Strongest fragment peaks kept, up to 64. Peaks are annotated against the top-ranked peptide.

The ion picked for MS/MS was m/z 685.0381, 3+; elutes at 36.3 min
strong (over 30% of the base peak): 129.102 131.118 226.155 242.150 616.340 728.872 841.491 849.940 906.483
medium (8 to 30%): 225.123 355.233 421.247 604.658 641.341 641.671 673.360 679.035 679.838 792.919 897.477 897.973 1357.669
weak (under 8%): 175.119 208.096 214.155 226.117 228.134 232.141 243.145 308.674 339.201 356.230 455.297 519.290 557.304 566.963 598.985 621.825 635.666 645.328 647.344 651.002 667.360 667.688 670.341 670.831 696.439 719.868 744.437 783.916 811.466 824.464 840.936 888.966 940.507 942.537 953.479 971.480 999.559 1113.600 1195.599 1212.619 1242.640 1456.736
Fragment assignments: 616.340 [y6], 841.491 [y8], 242.150 [b2], 906.483 [y17(2+)], 226.155 [internal PK], 849.940 [y16(2+)], 728.872 [y14(2+)], 679.035 [precursor-18(3+)], 792.919 [y15(2+)], 421.247 [y8(2+)], 225.123 [b2-17], 897.973 [y17-17(2+)], 1357.669 [y13], 897.477 [y17-18(2+)], 604.658 [y17(3+)], 355.233 [b3], 647.344 [y18(3+)], 719.868 [y14-18(2+)], 744.437 [y7], 214.155 [a2], 175.119 [y1], 243.145 [internal NK], 621.825 [y12(2+)], 999.559 [y10], 696.439 [b6], 308.674 [y6(2+)], 840.936 [y16-18(2+)], 1212.619 [b11], 1113.600 [y11], 557.304 [y11(2+)], 783.916 [y15-18(2+)], 519.290 [y5], 1242.640 [y12], 455.297 [internal LNKV], 1195.599 [b11-17], 566.963 [y16(3+)], 942.537 [y9], 228.134 [internal LN], 811.466 [b7], 356.230 [internal LNK], 1456.736 [y14], 232.141 [y2], 940.507 [b8], 670.831 [y13-17(2+)], 824.464 [y8-17]
Suggested sequence: LQLNKVDENGTPKPSSLGR
Estimated confidence: very strong, 99%
Alternatives: none close
Formula: C87H149N27O30 | Theoretical neutral mass: 2052.0964 Da | Error: -1.9 ppm | Source protein: Lectin (LE1, P05046)

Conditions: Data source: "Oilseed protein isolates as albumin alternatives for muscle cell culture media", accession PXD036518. The study tests bulk oilseed protein isolates from rapeseed, cottonseed and soybean as cheap replacements for recombinant albumin in serum-free media for bovine muscle stem cells. The isolates were characterized by shotgun proteomics to relate their protein composition to their function in culture. Sample details: organism: Glycine max; material: soybean protein isolate; extract: alkaline extraction, acid precipitation, soluble at pH 7.2, ultrafiltration 3 kDa. The digestion used trypsin. The peptide ions were fragmented by HCD; the mass spectrometer was Orbitrap Exploris 480.